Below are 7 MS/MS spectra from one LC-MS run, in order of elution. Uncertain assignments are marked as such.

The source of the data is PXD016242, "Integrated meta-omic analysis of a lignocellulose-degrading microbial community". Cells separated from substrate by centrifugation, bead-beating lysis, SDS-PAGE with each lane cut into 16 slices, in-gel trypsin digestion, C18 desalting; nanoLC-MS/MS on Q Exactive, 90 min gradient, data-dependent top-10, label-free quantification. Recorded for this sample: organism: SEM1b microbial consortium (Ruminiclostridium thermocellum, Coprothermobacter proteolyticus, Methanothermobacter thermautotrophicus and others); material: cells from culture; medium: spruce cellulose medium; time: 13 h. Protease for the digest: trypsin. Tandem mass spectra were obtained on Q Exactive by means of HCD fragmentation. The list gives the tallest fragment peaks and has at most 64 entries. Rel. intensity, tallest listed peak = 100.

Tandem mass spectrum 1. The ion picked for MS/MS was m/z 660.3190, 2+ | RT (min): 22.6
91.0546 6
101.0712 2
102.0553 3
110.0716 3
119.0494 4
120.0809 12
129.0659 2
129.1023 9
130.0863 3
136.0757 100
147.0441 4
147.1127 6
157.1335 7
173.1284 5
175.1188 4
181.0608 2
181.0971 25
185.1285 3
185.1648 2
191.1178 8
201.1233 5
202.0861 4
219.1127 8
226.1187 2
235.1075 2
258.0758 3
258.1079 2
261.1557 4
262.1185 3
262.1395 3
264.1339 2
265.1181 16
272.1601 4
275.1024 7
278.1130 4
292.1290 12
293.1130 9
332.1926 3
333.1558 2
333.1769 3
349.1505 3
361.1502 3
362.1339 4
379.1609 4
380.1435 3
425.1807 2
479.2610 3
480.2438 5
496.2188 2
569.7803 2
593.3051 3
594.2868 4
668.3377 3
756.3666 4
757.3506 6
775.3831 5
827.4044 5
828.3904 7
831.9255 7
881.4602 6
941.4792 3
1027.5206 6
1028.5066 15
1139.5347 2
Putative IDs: {"YQSLAYNFAN(+0.98)K": "50%", "YQSLAYN(+0.98)FANK": "40%"}
The peaks do not settle the modification site.
Protein: Cupin 2 conserved barrel domain protein (Cthe_0552, A3DCV9)
Species: Acetivibrio thermocellus
Peak labels for the first candidate:
* 147.1127 = y1 +K
* 262.1395 = y2 +N(+0.98)
* 333.1769 = y3 +A
* 480.2438 = y4 +F
* 594.2868 = y5 +N
* 757.3506 = y6 +Y
* 828.3904 = y7 +A
* 941.4792 = y8 +L
* 1028.5066 = y9 +S
* 292.1290 = b2 +YQ
* 379.1609 = b3 +S
* 129.1023 = y1-H2O
* 130.0863 = y1-NH3
* 1139.5347 = y10-NH3
* 569.7803 = y10-H2O²⁺
* 275.1024 = b2-NH3
* 361.1502 = b3-H2O
* 362.1339 = b3-NH3
* 264.1339 = a2
* 157.1335 = internal LA-CO
* 173.1284 = internal SL-CO
* 185.1285 = internal LA
* 191.1178 = internal FA-CO
* 201.1233 = internal SL
* 219.1127 = internal FA
* 235.1075 = internal AY
* 262.1185 = internal NF
* 272.1601 = internal SLA
* 278.1130 = internal YN
* 333.1558 = internal NFA
* 349.1505 = internal AYN
* 425.1807 = internal YNF
* 496.2188 = internal AYNF
* 101.0712 = immonium Q
* 120.0809 = immonium F
* 136.0757 = immonium Y

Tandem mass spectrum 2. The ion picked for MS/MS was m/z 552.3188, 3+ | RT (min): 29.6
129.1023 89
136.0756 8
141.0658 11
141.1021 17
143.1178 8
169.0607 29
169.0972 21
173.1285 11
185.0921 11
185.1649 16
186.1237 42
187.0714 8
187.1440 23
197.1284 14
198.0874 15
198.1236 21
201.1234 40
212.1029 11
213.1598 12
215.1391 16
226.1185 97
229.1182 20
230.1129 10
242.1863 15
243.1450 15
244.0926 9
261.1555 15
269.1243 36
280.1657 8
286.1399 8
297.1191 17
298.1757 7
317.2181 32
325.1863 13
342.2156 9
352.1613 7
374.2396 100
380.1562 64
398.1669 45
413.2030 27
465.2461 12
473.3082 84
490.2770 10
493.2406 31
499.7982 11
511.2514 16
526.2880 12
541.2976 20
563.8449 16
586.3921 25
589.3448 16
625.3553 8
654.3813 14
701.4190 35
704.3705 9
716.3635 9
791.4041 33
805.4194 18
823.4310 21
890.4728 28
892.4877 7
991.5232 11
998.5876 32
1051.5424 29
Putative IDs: {"EGGATLKPSIDLVGK(+57.02)I": "75%"}
Peak labels:
* 317.2181 = y2 +K(+57.02)I
* 374.2396 = y3 +G
* 473.3082 = y4 +V
* 586.3921 = y5 +L
* 701.4190 = y6 +D
* 998.5876 = y9 +PSI
* 499.7982 = y9²⁺
* 563.8449 = y10²⁺ +K
* 187.0714 = b2 +EG
* 244.0926 = b3 +G
* 169.0607 = b2-H2O
* 297.1191 = b4-H2O
* 398.1669 = b5-H2O
* 511.2514 = b6-H2O
* 823.4310 = b9-H2O
* 1051.5424 = b11-H2O
* 212.1029 = internal GAT-H2O
* 230.1129 = internal GAT
* 280.1657 = internal PSI-H2O
* 298.1757 = internal PSI
* 342.2156 = internal VGK(+57.02)
* 413.2030 = internal PSID
* 526.2880 = internal PSIDL
* 625.3553 = internal PSIDLV

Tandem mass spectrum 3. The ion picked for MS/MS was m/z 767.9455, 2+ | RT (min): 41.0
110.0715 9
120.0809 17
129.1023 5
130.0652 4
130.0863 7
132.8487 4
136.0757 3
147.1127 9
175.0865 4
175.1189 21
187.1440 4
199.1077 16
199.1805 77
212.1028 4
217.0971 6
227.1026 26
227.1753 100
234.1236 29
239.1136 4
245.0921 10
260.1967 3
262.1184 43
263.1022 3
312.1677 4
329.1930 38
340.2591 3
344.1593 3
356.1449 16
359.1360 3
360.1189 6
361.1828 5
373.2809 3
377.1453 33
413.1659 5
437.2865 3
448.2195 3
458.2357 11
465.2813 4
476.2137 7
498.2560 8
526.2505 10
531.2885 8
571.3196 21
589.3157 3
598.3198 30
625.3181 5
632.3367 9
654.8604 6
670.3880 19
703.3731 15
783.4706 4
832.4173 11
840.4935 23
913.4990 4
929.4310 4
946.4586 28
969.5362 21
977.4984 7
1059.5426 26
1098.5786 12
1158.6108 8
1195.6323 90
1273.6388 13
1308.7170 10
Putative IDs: no confident match

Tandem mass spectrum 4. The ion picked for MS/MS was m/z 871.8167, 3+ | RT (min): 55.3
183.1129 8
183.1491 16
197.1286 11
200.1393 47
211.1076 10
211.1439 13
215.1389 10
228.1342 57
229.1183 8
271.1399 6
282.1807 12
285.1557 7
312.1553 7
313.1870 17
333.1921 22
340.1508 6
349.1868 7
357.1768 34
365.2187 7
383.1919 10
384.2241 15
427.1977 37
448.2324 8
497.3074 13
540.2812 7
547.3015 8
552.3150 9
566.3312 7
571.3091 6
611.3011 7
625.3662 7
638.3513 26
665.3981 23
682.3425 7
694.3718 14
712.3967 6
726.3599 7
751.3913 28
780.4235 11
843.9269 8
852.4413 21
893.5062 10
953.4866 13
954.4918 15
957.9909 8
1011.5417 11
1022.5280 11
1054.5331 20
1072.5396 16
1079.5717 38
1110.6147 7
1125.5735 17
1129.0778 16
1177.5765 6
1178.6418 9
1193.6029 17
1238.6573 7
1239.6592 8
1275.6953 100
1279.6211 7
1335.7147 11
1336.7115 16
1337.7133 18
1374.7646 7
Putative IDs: {"LAQAIQSIEGVQVPVGELDITLYR at M+1": "95%"}
PTMs: none
Share of listed intensity explained: 35%
Protein: Bifunctional protein PyrR (pyrR, B5YA16)
Species: Coprothermobacter proteolyticus
Order not shown by the fragments: L1-Q3, I8-G10, G16-E17, T21-R24
Peak labels:
* 552.3150 = y4
* 665.3981 = y5 +I
* 780.4235 = y6 +D
* 893.5062 = y7 +L
* 1079.5717 = y9 +GE
* 1178.6418 = y10 +V
* 1275.6953 = y11 +P
* 638.3513 = y11²⁺
* 1374.7646 = y12 +V
* 313.1870 = b3 +LAQ
* 384.2241 = b4 +A
* 497.3074 = b5 +I
* 625.3662 = b6 +Q
* 712.3967 = b7 +S
* 1011.5417 = b10 +IEG
* 1110.6147 = b11 +V
* 271.1399 = internal AQA
* 285.1557 = internal GVQ
* 383.1919 = internal PVGE
* 611.3011 = internal PVGELD

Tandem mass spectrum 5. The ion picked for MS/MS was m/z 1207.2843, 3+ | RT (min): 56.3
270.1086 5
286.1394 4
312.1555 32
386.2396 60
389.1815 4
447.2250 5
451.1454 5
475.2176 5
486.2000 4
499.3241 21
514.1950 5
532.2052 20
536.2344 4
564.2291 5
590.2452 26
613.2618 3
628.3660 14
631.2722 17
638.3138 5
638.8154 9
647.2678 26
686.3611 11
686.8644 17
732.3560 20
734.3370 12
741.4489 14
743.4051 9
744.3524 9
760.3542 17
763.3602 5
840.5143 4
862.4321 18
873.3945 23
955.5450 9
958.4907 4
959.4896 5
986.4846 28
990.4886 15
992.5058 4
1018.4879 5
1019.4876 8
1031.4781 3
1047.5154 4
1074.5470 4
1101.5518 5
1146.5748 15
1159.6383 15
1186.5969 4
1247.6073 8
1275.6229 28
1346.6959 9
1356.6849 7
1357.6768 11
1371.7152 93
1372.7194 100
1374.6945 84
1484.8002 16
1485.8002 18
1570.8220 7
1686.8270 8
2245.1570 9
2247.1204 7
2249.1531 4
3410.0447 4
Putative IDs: {"KPGTSEYVQGVEVPVDYDGIIPDGFDVIELPAAK at M+2": "99%"}
PTMs: none
Share of listed intensity explained: 78%
Protein: Transcriptional regulator (Cthe_1484, A3DFI4)
Species: Acetivibrio thermocellus
Order not shown by the fragments: K1-Y7, P14-V15, D16-I20, P22-D23, G24-F25, P31-K34
Peak labels:
* 386.2396 = y4
* 499.3241 = y5 +L
* 628.3660 = y6 +E
* 741.4489 = y7 +I
* 840.5143 = y8 +V
* 955.5450 = y9 +D
* 1159.6383 = y11 +GF
* 1371.7152 = y13 +PD
* 686.3611 = y13²⁺
* 1484.8002 = y14 +I
* 763.3602 = b7
* 862.4321 = b8 +V
* 990.4886 = b9 +Q
* 1047.5154 = b10 +G
* 1146.5748 = b11 +V
* 1275.6229 = b12 +E
* 638.3138 = b12²⁺
* 1374.6945 = b13 +V
* 1570.8220 = b15 +PV
* 2247.1204 = b21
* 958.4907 = y18-NH3²⁺
* 1356.6849 = b13-H2O
* 1346.6959 = a13
* 270.1086 = internal PDG
* 286.1394 = internal GVE
* 312.1555 = internal PVD
* 451.1454 = internal DYDG
* 475.2176 = internal PVDY
* 532.2052 = internal PDGFD
* 590.2452 = internal PVDYD
* 631.2722 = internal PDGFDV
* 647.2678 = internal PVDYDG
* 638.8154 = b12²⁺ 13C
* 686.8644 = y13²⁺ 13C
* 1357.6768 = b13-H2O 13C
* 1372.7194 = y13 13C
* 1485.8002 = y14 13C

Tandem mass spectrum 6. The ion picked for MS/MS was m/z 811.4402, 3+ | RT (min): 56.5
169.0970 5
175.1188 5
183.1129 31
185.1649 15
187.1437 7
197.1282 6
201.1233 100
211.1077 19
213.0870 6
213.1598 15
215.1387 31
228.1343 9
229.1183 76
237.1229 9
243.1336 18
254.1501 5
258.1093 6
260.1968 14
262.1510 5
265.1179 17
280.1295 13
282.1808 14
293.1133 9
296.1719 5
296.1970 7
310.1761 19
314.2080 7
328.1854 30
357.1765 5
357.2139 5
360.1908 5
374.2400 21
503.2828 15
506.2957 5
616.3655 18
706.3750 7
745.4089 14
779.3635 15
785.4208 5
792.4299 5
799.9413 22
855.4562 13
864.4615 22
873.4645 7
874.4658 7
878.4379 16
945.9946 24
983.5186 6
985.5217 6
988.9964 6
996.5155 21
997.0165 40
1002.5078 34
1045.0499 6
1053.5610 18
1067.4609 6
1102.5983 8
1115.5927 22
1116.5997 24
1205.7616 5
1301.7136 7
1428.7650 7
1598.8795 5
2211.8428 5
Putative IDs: {"EVVLTYEGLQK(+57.02)LEQELENLK": "75%"}
Peak labels:
* 260.1968 = y2 +LK
* 374.2400 = y3 +N
* 503.2828 = y4 +E
* 616.3655 = y5 +L
* 745.4089 = y6 +E
* 873.4645 = y7 +Q
* 1002.5078 = y8 +E
* 1115.5927 = y9 +L
* 1428.7650 = y11 +QK(+57.02)
* 1598.8795 = y13 +GL
* 799.9413 = y13²⁺
* 864.4615 = y14²⁺ +E
* 945.9946 = y15²⁺ +Y
* 996.5155 = y16²⁺ +T
* 1102.5983 = y18²⁺ +VL
* 229.1183 = b2 +EV
* 328.1854 = b3 +V
* 357.2139 = y3-NH3
* 855.4562 = y7-H2O
* 706.3750 = y11-NH3²⁺
* 211.1077 = b2-H2O
* 310.1761 = b3-H2O
* 201.1233 = a2
* 185.1649 = internal VL-CO
* 187.1437 = internal LT-CO
* 197.1282 = internal LT-H2O
* 213.1598 = internal VL
* 215.1387 = internal LT
* 228.1343 = internal NL
* 237.1229 = internal TY-CO
* 243.1336 = internal LE
* 258.1093 = internal EQ
* 265.1179 = internal TY
* 293.1133 = internal YE
* 296.1970 = internal VLT-H2O
* 314.2080 = internal VLT
* 357.1765 = internal LEN
* 874.4658 = y7 13C
* 997.0165 = y16²⁺ 13C
* 1116.5997 = y9 13C

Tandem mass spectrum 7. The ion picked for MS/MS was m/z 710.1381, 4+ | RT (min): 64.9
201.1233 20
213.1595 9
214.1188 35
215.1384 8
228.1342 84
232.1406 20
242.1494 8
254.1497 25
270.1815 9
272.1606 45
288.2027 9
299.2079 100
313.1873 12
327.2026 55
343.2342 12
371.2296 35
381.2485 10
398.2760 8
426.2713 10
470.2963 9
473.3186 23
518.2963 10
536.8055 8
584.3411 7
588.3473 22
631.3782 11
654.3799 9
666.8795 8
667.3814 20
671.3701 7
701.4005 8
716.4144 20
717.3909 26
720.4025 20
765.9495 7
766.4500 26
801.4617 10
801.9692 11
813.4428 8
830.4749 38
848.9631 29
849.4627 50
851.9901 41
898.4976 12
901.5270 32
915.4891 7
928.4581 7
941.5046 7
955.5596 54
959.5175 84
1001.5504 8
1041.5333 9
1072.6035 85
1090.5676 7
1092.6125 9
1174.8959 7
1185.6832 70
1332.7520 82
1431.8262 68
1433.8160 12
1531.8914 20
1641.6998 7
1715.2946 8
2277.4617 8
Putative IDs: {"LGLQEIC(+57.02)NLVAWVTFHPLEEAIKR at M+1": "90%"}
PTMs: carbamidomethylation on C7
Share of listed intensity explained: 13%
Protein: Dephospho-CoA kinase (Dephosphocoenzyme A kinase), putative (COPRO5265_0723, B5Y8H4)
Species: Coprothermobacter proteolyticus
Order not shown by the fragments: L1-I6, C7-N8, V13-F15, P17-R24
Peak labels:
* 955.5596 = y8
* 1092.6125 = y9 +H
* 720.4025 = y12²⁺ +VTF
* 813.4428 = y13²⁺ +W
* 848.9631 = y14²⁺ +A
* 898.4976 = y15²⁺ +V
* 654.3799 = b6
* 928.4581 = b8 +C(+57.02)N
* 1041.5333 = b9 +L
* 849.4627 = y14²⁺ 13C